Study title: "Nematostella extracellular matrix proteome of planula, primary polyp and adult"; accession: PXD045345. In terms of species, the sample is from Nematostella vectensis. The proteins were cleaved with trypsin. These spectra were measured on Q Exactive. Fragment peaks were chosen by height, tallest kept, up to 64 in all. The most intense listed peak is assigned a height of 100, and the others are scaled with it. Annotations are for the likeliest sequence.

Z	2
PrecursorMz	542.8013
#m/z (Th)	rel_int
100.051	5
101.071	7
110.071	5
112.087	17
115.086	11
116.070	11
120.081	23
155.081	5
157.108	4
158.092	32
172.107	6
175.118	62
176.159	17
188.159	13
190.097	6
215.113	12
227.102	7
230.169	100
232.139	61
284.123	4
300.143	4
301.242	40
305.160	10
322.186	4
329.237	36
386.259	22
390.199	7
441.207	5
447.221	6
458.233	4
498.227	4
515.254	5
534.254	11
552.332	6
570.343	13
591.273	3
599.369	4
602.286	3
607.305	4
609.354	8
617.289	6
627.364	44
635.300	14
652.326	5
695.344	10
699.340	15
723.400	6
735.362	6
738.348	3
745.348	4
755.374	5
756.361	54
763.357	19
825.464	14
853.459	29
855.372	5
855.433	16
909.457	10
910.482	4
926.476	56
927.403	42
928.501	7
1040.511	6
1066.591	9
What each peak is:
112.087	Imm-R-NH3
155.081	int GP
157.108	y1-H2O
158.092	y1-NH3
175.118	y1
215.113	y2-NH3
227.102	int PQ[Deamidated]
230.169	intact tag
232.139	y2
284.123	int GPQ[Deamidated]
301.242	a1
329.237	b1
386.259	b2
441.207	y4-NH3
458.233	y4
498.227	y5-NH3
515.254	y5
552.332	b4-H2O
570.343	b4
599.369	a5
602.286	y6
609.354	b5-H2O
627.364	b5
699.340	y7
738.348	y8-H2O
756.361	y8
825.464	a7
853.459	b7
910.482	b8
Leading candidate: [TMT6plex]-VGPSGPQ[Deamidated]GR
Chance of being right: 99%
Precursor error: +0.4 ppm
Intensity explained: 62%
Cleavages seen: 7 of 8
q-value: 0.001
Protein's organism: Nematostella vectensis
Observed mass: 1083.588 Da